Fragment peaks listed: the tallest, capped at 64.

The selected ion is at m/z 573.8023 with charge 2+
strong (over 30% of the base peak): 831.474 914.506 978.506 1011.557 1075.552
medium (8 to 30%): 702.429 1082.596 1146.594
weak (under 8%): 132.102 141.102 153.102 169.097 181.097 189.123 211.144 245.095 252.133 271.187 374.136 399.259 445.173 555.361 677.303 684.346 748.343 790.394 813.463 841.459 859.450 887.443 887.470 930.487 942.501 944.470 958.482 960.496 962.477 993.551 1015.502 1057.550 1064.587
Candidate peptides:
  APM(+15.99)EFRPLGL [confident]
Mods: oxidation on M3; Molecular formula: C52H83N13O14S; Monoisotopic mass: 1145.5903 Da; Explained intensity: 90%; Bond coverage: 8 of 9; Source protein: Zinc finger protein 142 (ZNF142, P52746); Position in protein: 719-728; Organism: Homo sapiens; Order not shown by the fragments: P7-L8
Annotation: {"y1": 132.102, "a2": 141.102, "b2": 169.097, "y2": 189.123, "internal PL": 211.144, "internal PM(+15.99)": 245.095, "b3-CH4SO": 252.133, "internal PM(+15.99)E": 374.136, "y4": 399.259, "b4": 445.173, "y5": 555.361, "internal PM(+15.99)EFR": 677.303, "b6-CH4SO": 684.346, "y6": 702.429, "b6": 748.343, "y7-H2O": 813.463, "y7": 831.474, "y8-CH4SO": 914.506, "a8": 930.487, "b8": 958.482, "y8-H2O": 960.496, "y8": 978.506, "y9-CH4SO": 1011.557, "b9": 1015.502, "y9-H2O": 1057.550, "y9": 1075.552, "prec": 1146.594}

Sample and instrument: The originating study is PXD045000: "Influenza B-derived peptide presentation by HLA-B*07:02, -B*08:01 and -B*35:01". Organism(s): Homo sapiens. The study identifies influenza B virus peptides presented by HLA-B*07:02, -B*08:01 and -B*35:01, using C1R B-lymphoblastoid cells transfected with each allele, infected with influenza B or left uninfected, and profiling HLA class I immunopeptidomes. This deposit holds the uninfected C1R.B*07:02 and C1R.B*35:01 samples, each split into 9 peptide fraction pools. Sample details: strain: C1R.B*07:02; material: B-lymphoblastoid cells; genotype: transfected with HLA-B*07:02; treatment: uninfected; extract: HLA class I peptides immunopurified with W6/32 antibody; fraction: pool 1. The samples were not digested with a protease. Mass spectrometer: Q Exactive.